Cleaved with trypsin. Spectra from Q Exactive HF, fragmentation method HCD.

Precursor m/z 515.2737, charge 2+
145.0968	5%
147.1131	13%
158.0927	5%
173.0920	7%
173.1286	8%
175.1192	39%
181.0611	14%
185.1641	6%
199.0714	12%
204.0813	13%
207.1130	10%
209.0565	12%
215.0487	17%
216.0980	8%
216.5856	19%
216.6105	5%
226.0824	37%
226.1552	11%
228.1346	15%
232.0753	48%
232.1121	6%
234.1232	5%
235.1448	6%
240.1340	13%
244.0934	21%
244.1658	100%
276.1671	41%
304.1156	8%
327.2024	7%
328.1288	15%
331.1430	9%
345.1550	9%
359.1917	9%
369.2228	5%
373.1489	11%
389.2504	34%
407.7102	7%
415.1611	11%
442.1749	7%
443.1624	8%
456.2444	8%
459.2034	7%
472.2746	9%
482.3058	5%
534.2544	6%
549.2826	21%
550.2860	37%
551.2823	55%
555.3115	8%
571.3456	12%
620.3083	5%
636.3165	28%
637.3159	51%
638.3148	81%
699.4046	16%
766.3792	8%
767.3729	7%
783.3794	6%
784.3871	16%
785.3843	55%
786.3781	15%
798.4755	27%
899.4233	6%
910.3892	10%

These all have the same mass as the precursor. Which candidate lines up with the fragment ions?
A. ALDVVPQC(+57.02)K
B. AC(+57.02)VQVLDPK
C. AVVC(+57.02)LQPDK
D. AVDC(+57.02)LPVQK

AC(+57.02)VQVLDPK (B). Totals of matched b and y ions: 1 for A, 11 for B, 2 for C and 1 for D.

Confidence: 99%
Assignments: 147.1131 is y1, 204.0813 is a2, 226.1552 is y2-H2O, 232.0753 is b2, 244.1658 is y2, 327.2024 is internal-VQV, 331.1430 is b3, 359.1917 is y3, 442.1749 is b4-NH3, 456.2444 is internal-QVLD, 459.2034 is b4, 472.2746 is y4, 571.3456 is y5, 699.4046 is y6, 786.3781 is b7, 798.4755 is y7
Looks chimeric with: ENFSC(+57.02)LTR/2 at m/z 513.74, with 175.1192 is y1, 244.0934 is b2, 276.1671 is y2, 389.2504 is y3, 549.2826 is y4, 636.3165 is y5, 783.3794 is y6